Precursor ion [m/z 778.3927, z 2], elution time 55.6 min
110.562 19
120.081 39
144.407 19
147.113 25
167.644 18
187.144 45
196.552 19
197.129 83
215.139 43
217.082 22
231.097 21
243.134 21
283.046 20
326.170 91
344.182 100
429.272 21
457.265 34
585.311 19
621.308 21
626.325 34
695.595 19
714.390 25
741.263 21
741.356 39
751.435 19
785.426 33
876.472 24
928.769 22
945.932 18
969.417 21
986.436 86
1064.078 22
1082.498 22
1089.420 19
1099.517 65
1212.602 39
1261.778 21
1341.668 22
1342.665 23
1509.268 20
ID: LTEIINMDHENVK - 0.99
Mods: none | Elemental formula: C66H110N18O23S | Calculated mass: 1554.7712 Da | Protein: Glycerol-3-phosphate dehydrogenase [NAD(+)] (GPD1, A0A671W6R1) | Residues: 51-63 | Neutral mass: 1554.771 Da
Ion assignments:
- 147.113: y1
- 626.325: y5
- 741.356: y6
- 986.436: y8
- 1099.517: y9
- 1212.602: y10
- 215.139: b2
- 344.182: b3
- 457.265: b4
- 969.417: y8-NH3
- 1082.498: y9-NH3
- 197.129: b2-H2O
- 326.170: b3-H2O
- 187.144: a2
- 429.272: a4
- 231.097: TE internal
- 243.134: EI internal

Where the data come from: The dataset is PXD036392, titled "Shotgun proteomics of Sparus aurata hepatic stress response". The sample under study is from Sparus aurata. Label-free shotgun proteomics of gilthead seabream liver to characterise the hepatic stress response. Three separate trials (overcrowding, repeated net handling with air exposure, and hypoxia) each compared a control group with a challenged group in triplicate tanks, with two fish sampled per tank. Conditions of this sample: material: liver; trial: overcrowding; time: 54 days. Protein cleavage by trypsin. The peptides were measured on Q Exactive.